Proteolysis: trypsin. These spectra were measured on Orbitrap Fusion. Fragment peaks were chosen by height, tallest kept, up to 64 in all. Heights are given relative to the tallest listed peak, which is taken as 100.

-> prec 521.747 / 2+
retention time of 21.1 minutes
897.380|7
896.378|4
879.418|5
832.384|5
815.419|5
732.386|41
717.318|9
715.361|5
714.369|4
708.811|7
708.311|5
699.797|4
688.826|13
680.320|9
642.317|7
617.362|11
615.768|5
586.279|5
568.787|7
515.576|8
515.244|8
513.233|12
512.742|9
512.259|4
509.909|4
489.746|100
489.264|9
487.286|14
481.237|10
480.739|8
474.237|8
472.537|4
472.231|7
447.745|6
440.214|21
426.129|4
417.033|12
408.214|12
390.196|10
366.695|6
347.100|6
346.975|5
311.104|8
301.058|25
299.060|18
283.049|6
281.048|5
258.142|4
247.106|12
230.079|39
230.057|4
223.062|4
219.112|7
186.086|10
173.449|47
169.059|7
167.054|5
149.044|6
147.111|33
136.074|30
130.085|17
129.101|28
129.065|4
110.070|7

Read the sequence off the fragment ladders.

The precursor m/z of 521.747 at charge 2+ translates to a neutral mass of 1041.479 Da.

Starting from water plus a proton (19.018), the y series reads from the C-terminus:
y1 147.111: +128.093 = K
y3 390.196: +243.085 = a mass that would fit D + Q, or E + N, or G + W
y4 489.264: +99.068 = V
y5 617.362: +128.098 = K
y6 732.386: +115.024 = D
y7 879.418: +147.032 = M(+15.99)
Step from the last y ion to MH+: 163.07 = Y

From the N-terminus, the b series, with one proton (1.007) as its origin:
b2 311.104: +310.097 = a mass that would fit M(+15.99) + Y
b3 426.129: +115.025 = D
b? 896.378: +470.249 = an open gap
MH+ minus water minus the last b ion: 128.10 = K

Partial sequence: YM[+15.9949]DKV[gap 243.085]K.

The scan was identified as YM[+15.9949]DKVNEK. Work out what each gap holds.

Gap 243.085 -> NE (243.086)
Total: 1041.480 Da calculated, 1041.479 Da from the precursor.

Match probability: 99%
Fragment ions: 129.101 [y1-H2O] | 130.085 [y1-NH3] | 136.074 [Y immonium] | 147.111 [y1] | 247.106 [b2-CH4SO] | 258.142 [y2-H2O] | 311.104 [b2] | 366.695 [y6²⁺] | 390.196 [y3] | 408.214 [y7-CH4SO²⁺] | 426.129 [b3] | 440.214 [y7²⁺] | 472.231 [y4-NH3] | 489.264 [y4] | 489.746 [parent-CH4SO²⁺] | 512.742 [parent-H2O²⁺] | 513.233 [parent-NH3²⁺] | 617.362 [y5] | 714.369 [y6-H2O] | 715.361 [y6-NH3] | 732.386 [y6] | 815.419 [y7-CH4SO] | 832.384 [b7-CH4SO] | 879.418 [y7] | 896.378 [b7]